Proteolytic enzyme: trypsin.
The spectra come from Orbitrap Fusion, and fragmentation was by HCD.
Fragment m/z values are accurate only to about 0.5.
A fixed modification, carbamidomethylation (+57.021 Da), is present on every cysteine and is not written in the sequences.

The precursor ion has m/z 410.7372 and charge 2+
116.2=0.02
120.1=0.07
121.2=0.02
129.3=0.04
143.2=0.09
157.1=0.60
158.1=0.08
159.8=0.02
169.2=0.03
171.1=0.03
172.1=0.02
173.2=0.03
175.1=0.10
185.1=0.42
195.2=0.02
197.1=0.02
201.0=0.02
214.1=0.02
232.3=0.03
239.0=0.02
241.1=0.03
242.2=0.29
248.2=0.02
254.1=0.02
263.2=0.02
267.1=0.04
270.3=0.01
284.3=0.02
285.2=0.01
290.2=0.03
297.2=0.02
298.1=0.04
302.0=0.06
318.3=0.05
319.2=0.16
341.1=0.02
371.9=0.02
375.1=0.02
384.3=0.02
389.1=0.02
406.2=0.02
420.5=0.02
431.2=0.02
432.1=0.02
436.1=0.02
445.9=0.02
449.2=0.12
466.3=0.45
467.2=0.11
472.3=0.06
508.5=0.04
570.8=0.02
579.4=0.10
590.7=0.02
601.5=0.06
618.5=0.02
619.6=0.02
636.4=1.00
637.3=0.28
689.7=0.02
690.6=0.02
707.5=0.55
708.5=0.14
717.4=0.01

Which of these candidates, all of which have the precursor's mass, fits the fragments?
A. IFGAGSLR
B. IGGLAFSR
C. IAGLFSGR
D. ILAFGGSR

IAGLFSGR (C). The b and y ions that match come to 7 for A, 6 for B, 11 for C and 5 for D.

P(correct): 0.99
Matched peaks: 120.1 is immonium F, 157.1 is a2, 175.1 is y1, 185.1 is b2, 232.3 is y2, 242.2 is b3, 290.2 is y5(2+), 319.2 is y3, 449.2 is y4-NH3, 466.3 is y4, 467.2 is y4 13C, 579.4 is y5, 636.4 is y6, 637.3 is y6 13C, 707.5 is y7, 708.5 is y7 13C